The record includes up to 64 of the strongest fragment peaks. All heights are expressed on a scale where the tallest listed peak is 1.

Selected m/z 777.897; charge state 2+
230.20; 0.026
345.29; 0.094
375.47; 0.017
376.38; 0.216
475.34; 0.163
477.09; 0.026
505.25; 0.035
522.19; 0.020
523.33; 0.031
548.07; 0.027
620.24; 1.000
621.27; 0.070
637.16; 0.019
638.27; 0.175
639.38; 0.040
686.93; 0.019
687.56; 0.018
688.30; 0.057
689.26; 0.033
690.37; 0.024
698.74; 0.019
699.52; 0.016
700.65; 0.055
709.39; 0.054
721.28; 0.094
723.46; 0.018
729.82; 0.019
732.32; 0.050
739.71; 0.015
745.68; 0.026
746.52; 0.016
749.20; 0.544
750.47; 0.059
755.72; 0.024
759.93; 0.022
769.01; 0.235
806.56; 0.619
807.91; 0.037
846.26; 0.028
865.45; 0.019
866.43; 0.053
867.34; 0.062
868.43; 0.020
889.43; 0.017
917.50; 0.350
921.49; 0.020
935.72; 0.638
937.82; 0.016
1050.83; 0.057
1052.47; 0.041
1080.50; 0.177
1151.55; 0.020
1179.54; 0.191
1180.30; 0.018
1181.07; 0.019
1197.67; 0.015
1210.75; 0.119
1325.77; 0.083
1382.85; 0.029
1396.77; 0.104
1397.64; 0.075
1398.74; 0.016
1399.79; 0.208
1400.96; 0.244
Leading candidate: (+229.16)-N(+0.98)C(+57.02)DEPAYVK(+229.16)
P(correct): 99%
PTMs: a TMT 6/10/11-plex tag on the N-terminus, deamidation on N1, carbamidomethylation on C2 and a TMT 6/10/11-plex tag on K9
Formula: C62[13C]8H109N13[15N]2O22S
Calculated mass: 1553.7801 Da
Backbone bonds with an ion: 8 of 8
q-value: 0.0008
Protein: 40S ribosomal protein S12 (PAPYR_5805, A0ABQ8UL29)
Fragment matches: b3 at 620.24; y6 at 935.72; y5 at 806.56; b4 at 749.20; b6 at 917.50; prec-18^2 at 769.01; y1 at 376.38; b8 at 1179.54; b7 at 1080.50; y3 at 638.27; y2 at 475.34; y8 at 1210.75; a4 at 721.28; b1 at 345.29; b3+i at 621.27; y4 at 709.39; b4-17 at 732.32; a7 at 1052.47; y3+i at 639.38; b2 at 505.25; b5 at 846.26

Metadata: The sample under study is from Paratrimastix pyriformis. Sample details: material: cells; tmt channels: differential centrifugation subcellular fractions (LOPIT). Proteins were subjected to digestion with trypsin. For these measurements the instrument was Orbitrap Fusion and fragmentation was done by CID. Fragment masses are of low resolution, good to about 0.5 m/z.